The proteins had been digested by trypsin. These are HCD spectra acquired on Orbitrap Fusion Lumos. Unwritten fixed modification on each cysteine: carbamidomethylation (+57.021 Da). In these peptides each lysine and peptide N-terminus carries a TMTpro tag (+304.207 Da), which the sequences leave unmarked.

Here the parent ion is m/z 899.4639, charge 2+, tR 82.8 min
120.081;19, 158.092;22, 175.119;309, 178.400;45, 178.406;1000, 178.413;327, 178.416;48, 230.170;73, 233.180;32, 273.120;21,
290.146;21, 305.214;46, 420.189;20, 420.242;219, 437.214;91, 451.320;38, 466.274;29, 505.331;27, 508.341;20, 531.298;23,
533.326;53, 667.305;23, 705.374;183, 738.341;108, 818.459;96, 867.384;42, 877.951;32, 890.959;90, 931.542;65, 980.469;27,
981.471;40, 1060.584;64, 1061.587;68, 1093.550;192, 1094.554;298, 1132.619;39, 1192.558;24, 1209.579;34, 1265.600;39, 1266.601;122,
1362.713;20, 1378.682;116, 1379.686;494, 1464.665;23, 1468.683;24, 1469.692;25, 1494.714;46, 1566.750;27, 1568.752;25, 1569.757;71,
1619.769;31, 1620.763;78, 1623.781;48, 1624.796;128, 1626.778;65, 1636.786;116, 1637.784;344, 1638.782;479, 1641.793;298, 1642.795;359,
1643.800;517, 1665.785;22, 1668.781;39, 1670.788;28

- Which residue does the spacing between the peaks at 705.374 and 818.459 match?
  A difference of 113.085 is observed; it matches leucine or isoleucine (L/I), residue mass 113.084.

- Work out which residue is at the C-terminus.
  Arginine, R.

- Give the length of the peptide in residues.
  Residues: 13.

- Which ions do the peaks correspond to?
  175.119	y(1)+ +R
290.146	y(2)+ +D
437.214	y(3)+ +F
667.305	y(5)+ +TE
738.341	y(6)+ +A
867.384	y(7)+ +E
980.469	y(8)+ +I
1093.550	y(9)+ +L
1265.600	y(11)+ +GD
1378.682	y(12)+ +L
420.242	b(1)+ +D
533.326	b(2)+ +L
705.374	b(4)+ +GD
818.459	b(5)+ +L
931.542	b(6)+ +I
1060.584	b(7)+ +E
158.092	y(1)-NH3+
273.120	y(2)-NH3+
420.189	y(3)-NH3+
505.331	a(2)+
120.081	imm F
305.214	intact tag
1061.587	b(7)+ 13C

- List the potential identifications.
  DLGDLIEATEFDR (99%)